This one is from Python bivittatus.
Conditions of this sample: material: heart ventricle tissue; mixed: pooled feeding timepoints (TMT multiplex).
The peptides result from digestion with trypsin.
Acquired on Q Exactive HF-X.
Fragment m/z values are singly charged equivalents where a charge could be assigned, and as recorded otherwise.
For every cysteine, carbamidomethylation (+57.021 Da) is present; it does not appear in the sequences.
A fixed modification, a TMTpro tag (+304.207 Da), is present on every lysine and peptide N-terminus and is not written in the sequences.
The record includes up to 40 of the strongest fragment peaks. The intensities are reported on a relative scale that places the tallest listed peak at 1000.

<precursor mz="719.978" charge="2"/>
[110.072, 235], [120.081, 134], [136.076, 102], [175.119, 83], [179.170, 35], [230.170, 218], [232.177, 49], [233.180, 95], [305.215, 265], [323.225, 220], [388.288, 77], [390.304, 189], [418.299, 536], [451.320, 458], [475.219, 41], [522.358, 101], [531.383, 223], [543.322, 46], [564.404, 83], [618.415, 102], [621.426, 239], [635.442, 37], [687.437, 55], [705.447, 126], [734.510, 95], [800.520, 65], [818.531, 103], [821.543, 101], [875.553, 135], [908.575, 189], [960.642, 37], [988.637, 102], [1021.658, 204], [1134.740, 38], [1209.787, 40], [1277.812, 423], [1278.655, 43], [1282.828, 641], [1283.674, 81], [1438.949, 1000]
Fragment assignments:
y1 +K: 451.32
y2 +L: 564.40
y3 +G: 621.43
y4 +L: 734.51
y5 +S: 821.54
y6 +S: 908.58
y7 +I: 1021.66
b1 +I: 418.30
b2 +I: 531.38
b3 +S: 618.42
b4 +S: 705.45
b5 +L: 818.53
b6 +G: 875.55
b7 +L: 988.64
b4-H2O: 687.44
b5-H2O: 800.52
a1: 390.30
a7: 960.64
prec: 1438.95
tag ion: 305.22
Sequences that fit: {"IISSLGLK": "firm"}
Modified residues: only the fixed ones
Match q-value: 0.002
Protein match: Elongation factor-like 1 (EFL1, A0A9F5J113)
Organism: Python bivittatus